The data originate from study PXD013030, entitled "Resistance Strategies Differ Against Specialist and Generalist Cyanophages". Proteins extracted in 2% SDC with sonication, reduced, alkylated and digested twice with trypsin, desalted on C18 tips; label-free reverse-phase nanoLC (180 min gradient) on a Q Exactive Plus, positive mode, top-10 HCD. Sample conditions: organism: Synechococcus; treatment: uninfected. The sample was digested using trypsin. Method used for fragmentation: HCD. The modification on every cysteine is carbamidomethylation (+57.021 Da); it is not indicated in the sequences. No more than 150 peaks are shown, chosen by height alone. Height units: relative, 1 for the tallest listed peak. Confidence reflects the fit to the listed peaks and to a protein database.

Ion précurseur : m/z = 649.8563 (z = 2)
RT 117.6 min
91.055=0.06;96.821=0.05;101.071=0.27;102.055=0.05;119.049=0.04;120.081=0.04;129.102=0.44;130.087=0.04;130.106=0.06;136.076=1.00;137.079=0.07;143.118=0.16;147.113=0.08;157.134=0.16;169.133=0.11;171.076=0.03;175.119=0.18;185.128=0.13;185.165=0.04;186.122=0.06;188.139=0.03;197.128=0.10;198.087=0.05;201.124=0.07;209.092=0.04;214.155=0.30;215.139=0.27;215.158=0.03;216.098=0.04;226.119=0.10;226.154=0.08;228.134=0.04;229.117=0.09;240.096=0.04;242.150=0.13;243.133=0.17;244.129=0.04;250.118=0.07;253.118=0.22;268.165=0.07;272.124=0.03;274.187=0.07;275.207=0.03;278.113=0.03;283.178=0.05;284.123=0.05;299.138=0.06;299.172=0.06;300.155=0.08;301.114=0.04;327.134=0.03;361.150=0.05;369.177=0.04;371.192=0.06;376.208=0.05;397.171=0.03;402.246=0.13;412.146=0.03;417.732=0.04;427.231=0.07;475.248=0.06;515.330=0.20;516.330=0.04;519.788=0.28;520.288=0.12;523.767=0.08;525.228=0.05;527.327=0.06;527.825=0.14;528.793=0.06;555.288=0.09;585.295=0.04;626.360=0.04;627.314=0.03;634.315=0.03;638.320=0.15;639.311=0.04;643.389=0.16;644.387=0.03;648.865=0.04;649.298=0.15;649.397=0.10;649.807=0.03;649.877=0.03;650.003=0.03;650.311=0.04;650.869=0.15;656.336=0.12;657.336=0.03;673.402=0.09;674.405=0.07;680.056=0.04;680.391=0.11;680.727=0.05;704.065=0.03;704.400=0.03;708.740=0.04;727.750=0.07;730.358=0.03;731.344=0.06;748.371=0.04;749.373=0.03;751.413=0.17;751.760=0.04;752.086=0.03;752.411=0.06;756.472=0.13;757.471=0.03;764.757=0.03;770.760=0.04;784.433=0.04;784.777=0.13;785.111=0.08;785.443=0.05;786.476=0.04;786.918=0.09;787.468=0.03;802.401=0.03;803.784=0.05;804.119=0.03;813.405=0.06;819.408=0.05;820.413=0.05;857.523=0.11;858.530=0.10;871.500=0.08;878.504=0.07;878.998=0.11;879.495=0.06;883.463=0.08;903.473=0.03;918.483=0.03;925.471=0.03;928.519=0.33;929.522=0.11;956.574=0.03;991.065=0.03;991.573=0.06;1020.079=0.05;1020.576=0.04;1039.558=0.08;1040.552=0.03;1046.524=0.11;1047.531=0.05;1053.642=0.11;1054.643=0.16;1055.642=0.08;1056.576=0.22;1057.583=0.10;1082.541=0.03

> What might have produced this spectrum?
LEQGDLQLQVR
Match probability: 99%

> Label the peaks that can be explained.
* 101.07 = imm(Q)
* 102.06 = imm(E)
* 175.12 = y1
* 215.14 = a2
* 243.13 = b2
* 274.19 = y2
* 301.11 = internal-QGD
* 371.19 = b3
* 402.25 = y3
* 515.33 = y4
* 516.33 = y4+i
* 519.79 = y9-18^2
* 520.29 = y9-18^2+i
* 525.23 = b5-18
* 528.79 = y9^2
* 626.36 = y5-17
* 638.32 = b6-18
* 643.39 = y5
* 644.39 = y5+i
* 756.47 = y6
* 757.47 = y6+i
* 871.50 = y7
* 928.52 = y8
* 929.52 = y8+i
* 1039.56 = y9-17
* 1056.58 = y9
* 1057.58 = y9+i

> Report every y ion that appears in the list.
y1, y2, y3, y4, y5, y6, y7, y8 and y9.

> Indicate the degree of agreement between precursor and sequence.
Since the calculated m/z is 649.8568, the error works out to -0.7 ppm.

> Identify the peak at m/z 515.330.
The ion y4 accounts for m/z 515.330: the last 4 residues (LQVR), charge 1+.